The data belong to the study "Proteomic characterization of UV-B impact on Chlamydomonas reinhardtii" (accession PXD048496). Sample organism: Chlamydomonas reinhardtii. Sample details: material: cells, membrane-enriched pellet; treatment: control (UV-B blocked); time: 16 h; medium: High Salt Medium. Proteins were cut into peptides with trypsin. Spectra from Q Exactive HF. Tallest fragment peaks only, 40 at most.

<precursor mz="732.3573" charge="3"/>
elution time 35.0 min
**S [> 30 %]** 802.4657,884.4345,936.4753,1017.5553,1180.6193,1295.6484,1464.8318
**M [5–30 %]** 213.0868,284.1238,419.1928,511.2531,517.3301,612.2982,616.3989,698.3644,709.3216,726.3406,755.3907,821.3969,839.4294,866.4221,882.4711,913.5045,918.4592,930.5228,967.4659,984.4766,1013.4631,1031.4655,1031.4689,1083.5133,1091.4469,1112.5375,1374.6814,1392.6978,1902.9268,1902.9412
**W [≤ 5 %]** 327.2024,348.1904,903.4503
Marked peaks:
y3: 348.19
y4: 511.25
y5: 612.30
y6: 726.34
y7: 839.43
y8: 936.48
y9: 1083.51
b10: 1112.54
y6-NH3: 709.32
y8-H2O: 918.46
y17-CH4SO: 1902.94
int PTK: 327.20
Ranking: {"[+27.9949]-TVPTKLEEGEM[+15.9949]PLNTYSNK": "30%"}
Observed mass: 2194.050 Da